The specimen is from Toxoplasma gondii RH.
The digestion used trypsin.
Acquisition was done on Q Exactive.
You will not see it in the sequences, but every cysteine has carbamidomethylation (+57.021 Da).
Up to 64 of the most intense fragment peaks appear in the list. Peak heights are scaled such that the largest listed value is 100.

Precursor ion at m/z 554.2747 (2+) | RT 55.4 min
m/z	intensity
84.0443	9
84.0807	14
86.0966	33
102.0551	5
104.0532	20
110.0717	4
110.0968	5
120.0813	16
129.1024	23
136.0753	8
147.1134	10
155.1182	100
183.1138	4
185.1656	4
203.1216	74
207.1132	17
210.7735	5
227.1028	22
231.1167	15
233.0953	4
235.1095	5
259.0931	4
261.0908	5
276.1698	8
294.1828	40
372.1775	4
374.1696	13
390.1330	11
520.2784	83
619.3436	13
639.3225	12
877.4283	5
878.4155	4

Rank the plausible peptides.
- VMEEVPEFK, 0.99

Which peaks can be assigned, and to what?
y1 = 147.11, y2 = 294.18, y4 = 520.28, y5 = 619.34, y7 = 877.43, b2 = 231.12, y1-H2O = 129.10, y2-H2O = 276.17, a2 = 203.12, PE internal = 227.10, ME-CO internal = 233.10, EE internal = 259.09, ME internal = 261.09, PEF internal = 374.17, MEE internal = 390.13, Imm-E-H2O = 84.04, Imm-K-NH3 = 84.08, Imm-E = 102.06, Imm-M = 104.05, Imm-F = 120.08

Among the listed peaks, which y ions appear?
y1, y2, y4, y5 and y7.

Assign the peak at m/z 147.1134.
The ion at m/z 147.1134 is y1, corresponding to the last residue (K), charge 1+.

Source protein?
Mitochondrial-processing peptidase alpha subunit, putative (BN1205_046660, B9PUJ6), residues 84 to 92.